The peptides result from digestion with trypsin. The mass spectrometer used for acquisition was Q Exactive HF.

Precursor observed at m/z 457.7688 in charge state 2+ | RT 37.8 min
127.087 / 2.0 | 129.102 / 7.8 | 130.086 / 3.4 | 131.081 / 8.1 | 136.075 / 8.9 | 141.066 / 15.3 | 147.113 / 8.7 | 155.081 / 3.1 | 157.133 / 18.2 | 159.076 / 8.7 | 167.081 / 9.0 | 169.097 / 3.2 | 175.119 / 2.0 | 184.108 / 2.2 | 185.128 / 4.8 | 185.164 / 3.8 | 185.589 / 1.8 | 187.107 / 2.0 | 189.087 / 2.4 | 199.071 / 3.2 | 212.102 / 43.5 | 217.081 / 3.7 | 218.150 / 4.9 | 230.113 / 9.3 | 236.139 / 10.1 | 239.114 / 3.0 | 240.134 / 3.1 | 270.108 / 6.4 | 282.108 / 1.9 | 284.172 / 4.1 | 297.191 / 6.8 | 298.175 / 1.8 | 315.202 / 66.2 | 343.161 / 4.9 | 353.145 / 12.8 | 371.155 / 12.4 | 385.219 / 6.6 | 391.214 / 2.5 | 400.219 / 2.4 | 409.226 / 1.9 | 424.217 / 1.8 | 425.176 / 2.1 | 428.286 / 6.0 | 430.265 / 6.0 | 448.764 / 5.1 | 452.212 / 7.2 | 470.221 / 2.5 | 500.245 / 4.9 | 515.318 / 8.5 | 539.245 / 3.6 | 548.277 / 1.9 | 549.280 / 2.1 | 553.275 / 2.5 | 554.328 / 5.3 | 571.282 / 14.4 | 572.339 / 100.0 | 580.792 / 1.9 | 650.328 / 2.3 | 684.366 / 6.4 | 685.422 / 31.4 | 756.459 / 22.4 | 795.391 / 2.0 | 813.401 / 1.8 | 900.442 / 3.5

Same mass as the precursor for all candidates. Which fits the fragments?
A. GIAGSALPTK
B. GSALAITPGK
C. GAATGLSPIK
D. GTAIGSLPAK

Final answer: D, GTAIGSLPAK. b and y ion matches: 1 for A, 3 for B, 1 for C and 11 for D.

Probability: 99%
Ion assignments:
  147.113 y1
  218.150 y2
  315.202 y3
  428.286 y4
  515.318 y5
  572.339 y6
  685.422 y7
  756.459 y8
  159.076 b2
  230.113 b3
  400.219 b5
  129.102 y1-H2O
  130.086 y1-NH3
  297.191 y3-H2O
  298.175 y3-NH3
  554.328 y6-H2O
  141.066 b2-H2O
  212.102 b3-H2O
  131.081 a2
  448.764 precursor-H2O(2+)
  157.133 int AI-CO
  169.097 int PA
  185.128 int AI